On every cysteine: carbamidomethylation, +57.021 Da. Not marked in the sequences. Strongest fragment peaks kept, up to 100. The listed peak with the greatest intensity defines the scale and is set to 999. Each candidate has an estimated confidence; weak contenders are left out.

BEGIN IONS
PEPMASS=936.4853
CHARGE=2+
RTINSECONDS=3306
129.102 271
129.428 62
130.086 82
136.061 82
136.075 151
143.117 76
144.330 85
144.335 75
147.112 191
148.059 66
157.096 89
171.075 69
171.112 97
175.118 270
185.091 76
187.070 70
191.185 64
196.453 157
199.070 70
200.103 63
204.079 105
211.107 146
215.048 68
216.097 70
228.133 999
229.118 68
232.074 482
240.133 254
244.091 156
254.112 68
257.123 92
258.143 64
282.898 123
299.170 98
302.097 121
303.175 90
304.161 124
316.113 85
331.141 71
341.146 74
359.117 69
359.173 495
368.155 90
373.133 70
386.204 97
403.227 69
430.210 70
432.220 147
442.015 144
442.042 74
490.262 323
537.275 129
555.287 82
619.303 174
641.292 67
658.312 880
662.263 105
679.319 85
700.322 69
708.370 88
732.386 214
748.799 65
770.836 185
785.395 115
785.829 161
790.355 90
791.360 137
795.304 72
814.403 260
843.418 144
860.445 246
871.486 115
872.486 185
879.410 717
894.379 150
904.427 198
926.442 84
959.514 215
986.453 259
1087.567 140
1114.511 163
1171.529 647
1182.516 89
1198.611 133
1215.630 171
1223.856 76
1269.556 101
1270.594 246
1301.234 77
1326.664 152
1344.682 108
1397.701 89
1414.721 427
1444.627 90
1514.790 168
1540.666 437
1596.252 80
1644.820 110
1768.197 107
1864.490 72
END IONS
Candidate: VQMVAQQQVQLESQQK (almost certain)
PTMs: none
Elemental formula: C78H134N24O27S
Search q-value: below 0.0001
Protein: Envoplakin a (evpla, A0A671YGU6)
Position in protein: 867-882
Neutral mass: 1870.956 Da
Ions assigned: 129.102: y1-H2O, 130.086: y1-NH3, 147.112: y1, 211.107: b2-NH3, 228.133: b2, 258.143: y2-NH3, 299.170: internal VAQ, 359.173: b3, 386.204: y3-NH3, 403.227: y3, 430.210: internal QMVA, 490.262: y4, 619.303: y5, 732.386: y6, 785.395: b7, 814.403: y14-NH3 2+, 843.418: y7-NH3, 860.445: y7, 959.514: y8, 1087.567: y9, 1198.611: y10-NH3, 1215.630: y10, 1326.664: y11-NH3, 1397.701: y12-NH3, 1414.721: y12, 1644.820: y14

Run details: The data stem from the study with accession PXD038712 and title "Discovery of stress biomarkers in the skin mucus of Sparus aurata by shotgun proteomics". The sample was sourced from Sparus aurata. The sample: material: skin mucus; treatment: hypoxia. The digest was prepared with trypsin. MS used: Q Exactive.